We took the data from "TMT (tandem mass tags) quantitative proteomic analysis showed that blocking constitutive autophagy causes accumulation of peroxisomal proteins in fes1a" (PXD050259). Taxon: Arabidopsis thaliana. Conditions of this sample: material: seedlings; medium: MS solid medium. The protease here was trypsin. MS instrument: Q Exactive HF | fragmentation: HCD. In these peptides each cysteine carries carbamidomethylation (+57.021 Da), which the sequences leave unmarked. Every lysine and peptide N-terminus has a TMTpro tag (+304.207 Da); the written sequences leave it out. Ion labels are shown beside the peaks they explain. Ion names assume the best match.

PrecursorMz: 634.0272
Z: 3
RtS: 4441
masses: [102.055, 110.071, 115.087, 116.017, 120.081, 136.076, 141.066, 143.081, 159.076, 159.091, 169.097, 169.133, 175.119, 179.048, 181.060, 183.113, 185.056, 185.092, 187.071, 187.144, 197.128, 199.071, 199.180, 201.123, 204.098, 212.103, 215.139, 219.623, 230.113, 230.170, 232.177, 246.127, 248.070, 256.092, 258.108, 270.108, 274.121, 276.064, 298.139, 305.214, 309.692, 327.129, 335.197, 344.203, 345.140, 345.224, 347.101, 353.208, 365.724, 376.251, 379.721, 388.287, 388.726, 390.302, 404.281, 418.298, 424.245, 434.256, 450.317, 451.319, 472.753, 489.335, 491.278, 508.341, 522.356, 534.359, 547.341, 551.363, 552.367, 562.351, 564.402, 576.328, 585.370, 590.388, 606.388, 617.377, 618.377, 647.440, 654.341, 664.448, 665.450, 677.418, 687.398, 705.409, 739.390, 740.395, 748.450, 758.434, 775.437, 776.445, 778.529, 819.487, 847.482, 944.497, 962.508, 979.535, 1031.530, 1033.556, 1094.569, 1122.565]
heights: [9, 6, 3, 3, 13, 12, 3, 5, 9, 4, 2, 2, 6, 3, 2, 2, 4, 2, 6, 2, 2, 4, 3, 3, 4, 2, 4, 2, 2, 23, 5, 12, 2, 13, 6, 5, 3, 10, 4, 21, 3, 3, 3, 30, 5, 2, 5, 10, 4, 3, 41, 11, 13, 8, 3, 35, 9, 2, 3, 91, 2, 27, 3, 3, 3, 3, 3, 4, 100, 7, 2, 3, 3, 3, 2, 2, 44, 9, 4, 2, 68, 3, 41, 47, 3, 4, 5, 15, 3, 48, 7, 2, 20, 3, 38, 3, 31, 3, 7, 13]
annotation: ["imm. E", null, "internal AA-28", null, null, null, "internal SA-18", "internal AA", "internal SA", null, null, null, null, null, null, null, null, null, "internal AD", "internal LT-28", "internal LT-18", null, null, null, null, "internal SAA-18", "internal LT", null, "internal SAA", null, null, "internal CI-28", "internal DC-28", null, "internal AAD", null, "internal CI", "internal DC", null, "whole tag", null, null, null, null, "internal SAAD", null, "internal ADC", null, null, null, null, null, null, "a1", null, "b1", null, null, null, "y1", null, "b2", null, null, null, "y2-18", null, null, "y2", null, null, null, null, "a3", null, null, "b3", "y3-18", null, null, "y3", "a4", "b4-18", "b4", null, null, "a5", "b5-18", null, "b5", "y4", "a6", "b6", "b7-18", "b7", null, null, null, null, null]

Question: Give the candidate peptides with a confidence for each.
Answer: LAESAADCILTK
Estimated probability: 0.99

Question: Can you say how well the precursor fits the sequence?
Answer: With a calculated m/z of 634.0284, the error comes to -1.8 ppm.

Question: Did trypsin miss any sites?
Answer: Missed cleavages: none.

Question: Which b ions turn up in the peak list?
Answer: b1, b2, b3, b4, b5, b6 and b7.

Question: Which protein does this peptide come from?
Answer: Protein CLMP1 (CLMP1, O48802), residues 351 to 362; it is shared, with other genes numbering 1.